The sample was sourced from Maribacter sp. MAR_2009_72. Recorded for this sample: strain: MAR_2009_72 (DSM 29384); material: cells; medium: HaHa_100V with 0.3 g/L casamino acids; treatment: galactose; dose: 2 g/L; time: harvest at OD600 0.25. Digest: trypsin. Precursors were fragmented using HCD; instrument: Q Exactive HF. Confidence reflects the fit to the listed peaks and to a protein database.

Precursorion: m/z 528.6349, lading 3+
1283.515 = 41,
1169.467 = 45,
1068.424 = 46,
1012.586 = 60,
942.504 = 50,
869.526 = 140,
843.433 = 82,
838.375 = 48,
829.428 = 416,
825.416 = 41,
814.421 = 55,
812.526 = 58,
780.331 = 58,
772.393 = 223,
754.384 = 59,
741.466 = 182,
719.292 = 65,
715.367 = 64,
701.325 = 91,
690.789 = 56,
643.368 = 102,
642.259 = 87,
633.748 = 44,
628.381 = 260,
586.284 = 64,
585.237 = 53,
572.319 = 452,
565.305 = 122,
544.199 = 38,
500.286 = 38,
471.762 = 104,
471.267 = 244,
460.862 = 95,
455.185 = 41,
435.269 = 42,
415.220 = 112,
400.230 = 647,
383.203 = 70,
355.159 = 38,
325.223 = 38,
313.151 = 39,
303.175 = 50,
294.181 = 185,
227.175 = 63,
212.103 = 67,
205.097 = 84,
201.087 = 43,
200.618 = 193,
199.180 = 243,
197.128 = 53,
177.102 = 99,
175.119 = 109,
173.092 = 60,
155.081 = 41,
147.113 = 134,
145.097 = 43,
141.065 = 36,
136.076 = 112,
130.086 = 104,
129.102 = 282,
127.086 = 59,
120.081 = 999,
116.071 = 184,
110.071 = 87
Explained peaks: 175.119 = y(1) +R | 303.175 = y(3) +AG | 400.230 = y(4) +P | 200.618 = y(4)++ | 471.267 = y(5) +A | 572.319 = y(6) +T | 829.428 = y(9) +AGE | 415.220 = y(9)++ | 942.504 = y(10) +I | 471.762 = y(10)++ | 1012.586 = b(10) | 383.203 = y(4)-NH3 | 145.097 = int. TA-CO | 155.081 = int. TA-H2O | 173.092 = int. TA | 177.102 = int. GF-CO | 205.097 = int. GF | 120.081 = immonium F
Suggested sequence: KPIVGFIAGETAPAGR (0.90)
Chemical formula: C72H118N20O20; Calculated monoisotopic mass: 1582.8831 Da; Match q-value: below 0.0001; From protein: Succinate--CoA ligase [ADP-forming] subunit alpha (sucD, A0A223VA24); Protein positions: 229-244; Neutral mass: 1582.883 Da; Order taken from the database: K1-F6, A8-E10, A14-G15